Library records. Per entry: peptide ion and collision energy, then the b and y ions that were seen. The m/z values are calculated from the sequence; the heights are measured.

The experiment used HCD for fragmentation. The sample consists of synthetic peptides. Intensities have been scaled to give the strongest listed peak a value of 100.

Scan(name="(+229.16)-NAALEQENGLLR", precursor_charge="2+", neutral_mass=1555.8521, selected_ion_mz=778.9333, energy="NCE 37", productMz=[175.119, 288.203, 344.213, 401.287, 415.250, 458.309, 486.287, 572.352, 599.371, 701.394, 728.414, 829.453, 856.473, 958.495, 985.515, 1071.579, 1099.558, 1142.616, 1156.580, 1213.654, 1269.664], abundance=[98, 9, 79, 5, 67, 81, 100, 49, 72, 12, 74, 42, 37, 28, 28, 35, 12, 37, 26, 40, 9], ion=["y1", "y2", "b1", "y3", "b2", "y4", "b3", "y5", "b4", "y6", "b5", "y7", "b6", "y8", "b7", "y9", "b8", "y10", "b9", "y11", "b10"])

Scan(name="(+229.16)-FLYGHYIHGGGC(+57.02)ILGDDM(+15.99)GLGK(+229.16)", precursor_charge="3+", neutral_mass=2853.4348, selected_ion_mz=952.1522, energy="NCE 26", productMz=[852.930, 866.421, 909.472, 1037.513], abundance=[50, 50, 100, 50], ion=["b13^2+", "y15^2+", "b14^2+", "y8"])

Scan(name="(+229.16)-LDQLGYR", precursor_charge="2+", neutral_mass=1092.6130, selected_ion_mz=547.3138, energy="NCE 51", productMz=[175.119, 338.182, 343.254, 395.204, 458.281, 508.288, 586.340, 636.346, 699.424, 751.373, 756.445], abundance=[68, 6, 19, 7, 100, 7, 39, 17, 2, 3, 4], ion=["y1", "y2", "b1", "y3", "b2", "y4", "b3", "y5", "b4", "y6", "b5"])

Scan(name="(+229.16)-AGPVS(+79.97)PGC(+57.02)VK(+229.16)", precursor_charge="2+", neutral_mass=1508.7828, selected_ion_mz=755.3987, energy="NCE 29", productMz=[301.207, 358.229, 376.276, 455.282, 475.344, 554.350, 576.788, 605.299, 635.375, 721.348, 789.449, 1035.453, 1134.522, 1152.569, 1209.590], abundance=[29, 29, 36, 2, 11, 15, 1, 4, 7, 1, 100, 1, 4, 2, 3], ion=["b1", "b2", "y1", "b3", "y2", "b4", "y8^2+", "y9^2+", "y3", "b5", "y5", "b8", "b9", "y8", "y9"])

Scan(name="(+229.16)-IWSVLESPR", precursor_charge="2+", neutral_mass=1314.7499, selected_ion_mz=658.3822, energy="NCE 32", productMz=[175.119, 272.172, 343.254, 359.204, 488.246, 529.334, 601.330, 616.366, 700.399, 715.434, 787.431, 828.518, 957.561, 973.510, 1044.593, 1141.646], abundance=[21, 20, 96, 89, 7, 24, 12, 21, 10, 43, 33, 34, 71, 100, 32, 5], ion=["y1", "y2", "b1", "y3", "y4", "b2", "y5", "b3", "y6", "b4", "y7", "b5", "b6", "y8", "b7", "b8"])

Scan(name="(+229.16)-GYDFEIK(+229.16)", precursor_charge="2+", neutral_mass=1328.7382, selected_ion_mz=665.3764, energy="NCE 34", productMz=[287.192, 376.276, 450.255, 489.360, 565.282, 618.402, 712.350, 765.471, 841.393, 880.498, 954.477, 1043.561], abundance=[12, 46, 12, 34, 100, 15, 10, 74, 47, 15, 26, 9], ion=["b1", "y1", "b2", "y2", "b3", "y3", "b4", "y4", "b5", "y5", "b6", "y6"])

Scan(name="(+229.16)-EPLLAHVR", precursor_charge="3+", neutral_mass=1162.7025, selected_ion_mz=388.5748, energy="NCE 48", productMz=[175.119, 206.127, 241.645, 274.187, 359.213, 411.246, 456.266, 482.283, 569.350, 595.367], abundance=[47, 15, 1, 22, 100, 8, 45, 10, 8, 2], ion=["y1", "y3^2+", "y4^2+", "y2", "b1", "y3", "b2", "y4", "b3", "y5"])

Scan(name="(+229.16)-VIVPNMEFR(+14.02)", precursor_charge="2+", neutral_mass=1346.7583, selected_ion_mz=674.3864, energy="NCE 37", productMz=[189.135, 329.239, 336.203, 404.195, 442.323, 465.246, 541.391, 596.286, 710.329, 752.487, 807.382, 883.527, 906.450, 1012.570, 1019.534, 1159.638], abundance=[53, 95, 85, 2, 96, 2, 100, 4, 3, 31, 51, 8, 24, 17, 41, 3], ion=["y1", "b1", "y2", "y6^2+", "b2", "y3", "b3", "y4", "y5", "b5", "y6", "b6", "y7", "b7", "y8", "b8"])

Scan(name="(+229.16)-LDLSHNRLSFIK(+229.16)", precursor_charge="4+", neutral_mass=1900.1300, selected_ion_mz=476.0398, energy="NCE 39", productMz=[343.254, 355.872, 376.276, 393.566, 398.232, 415.254, 422.577, 444.265, 455.253, 458.281, 489.360, 496.826, 533.304, 553.848, 571.365, 589.846, 622.377, 633.362, 636.428, 658.397, 665.893, 706.896, 722.435, 723.460, 779.949, 795.456, 836.544, 909.499], abundance=[14, 10, 90, 2, 2, 6, 3, 1, 4, 100, 33, 4, 12, 25, 21, 4, 18, 13, 8, 17, 9, 5, 2, 7, 2, 2, 6, 3], ion=["b1", "b7^3+", "y1", "b8^3+", "b5^2+", "y8^3+", "b9^3+", "y9^3+", "b6^2+", "b2", "y2", "y6^2+", "b7^2+", "y7^2+", "b3", "b8^2+", "y8^2+", "b9^2+", "y3", "b4", "y9^2+", "b10^2+", "y10^2+", "y4", "y11^2+", "b5", "y5", "b6"])

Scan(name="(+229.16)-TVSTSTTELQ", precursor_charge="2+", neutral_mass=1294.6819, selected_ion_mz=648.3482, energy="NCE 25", productMz=[147.076, 260.160, 331.218, 389.203, 430.286, 490.251, 517.318, 618.366, 705.398, 806.446, 907.493, 1036.536, 1149.620], abundance=[100, 62, 1, 3, 4, 2, 3, 6, 9, 16, 13, 76, 46], ion=["y1", "y2", "b1", "y3", "b2", "y4", "b3", "b4", "b5", "b6", "b7", "b8", "b9"])

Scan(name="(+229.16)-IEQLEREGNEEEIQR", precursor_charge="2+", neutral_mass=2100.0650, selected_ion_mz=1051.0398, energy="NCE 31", productMz=[175.119, 416.262, 545.304, 815.395, 842.482, 974.454], abundance=[100, 50, 50, 100, 50, 50], ion=["y1", "y3", "y4", "y13^2+", "b5", "y8"])

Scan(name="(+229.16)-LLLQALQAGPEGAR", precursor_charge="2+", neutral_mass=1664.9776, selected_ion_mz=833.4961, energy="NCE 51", productMz=[175.119, 246.156, 303.178, 343.254, 432.220, 456.338, 529.273, 569.422, 586.294, 657.331, 697.481, 768.518, 785.390, 881.602, 898.474, 969.511], abundance=[42, 3, 25, 100, 1, 65, 6, 34, 7, 4, 31, 14, 1, 3, 1, 2], ion=["y1", "y2", "y3", "b1", "y4", "b2", "y5", "b3", "y6", "y7", "b4", "b5", "y8", "b6", "y9", "y10"])